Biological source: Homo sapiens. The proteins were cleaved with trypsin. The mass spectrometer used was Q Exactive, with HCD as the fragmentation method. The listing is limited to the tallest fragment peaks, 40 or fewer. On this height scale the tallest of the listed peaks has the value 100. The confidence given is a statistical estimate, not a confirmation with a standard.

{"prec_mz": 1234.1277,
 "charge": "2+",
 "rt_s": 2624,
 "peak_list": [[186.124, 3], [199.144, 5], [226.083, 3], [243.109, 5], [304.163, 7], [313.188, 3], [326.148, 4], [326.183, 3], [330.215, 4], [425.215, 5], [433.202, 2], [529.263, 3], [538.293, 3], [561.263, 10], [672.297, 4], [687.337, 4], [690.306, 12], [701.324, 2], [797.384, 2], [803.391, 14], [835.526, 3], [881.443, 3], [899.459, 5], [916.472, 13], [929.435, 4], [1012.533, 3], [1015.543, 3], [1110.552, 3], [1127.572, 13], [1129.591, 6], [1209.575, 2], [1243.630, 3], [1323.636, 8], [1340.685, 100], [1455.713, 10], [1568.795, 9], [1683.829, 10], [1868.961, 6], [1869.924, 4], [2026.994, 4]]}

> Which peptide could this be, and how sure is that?
VVNQGTGKDLDPNNVIIEQEER [99%]

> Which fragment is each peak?
186.124 [internal GK], 199.144 [b2], 243.109 [internal NQ], 304.163 [y2], 313.188 [b3], 326.148 [internal PNN], 425.215 [internal PNNV], 433.202 [y3], 561.263 [y4], 672.297 [y5-18], 690.306 [y5], 803.391 [y6], 881.443 [b9-18], 899.459 [b9], 916.472 [y7], 1015.543 [y8], 1110.552 [b11-17], 1127.572 [b11], 1129.591 [y9], 1243.630 [y10], 1340.685 [y11], 1455.713 [y12], 1568.795 [y13], 1683.829 [y14], 2026.994 [y18]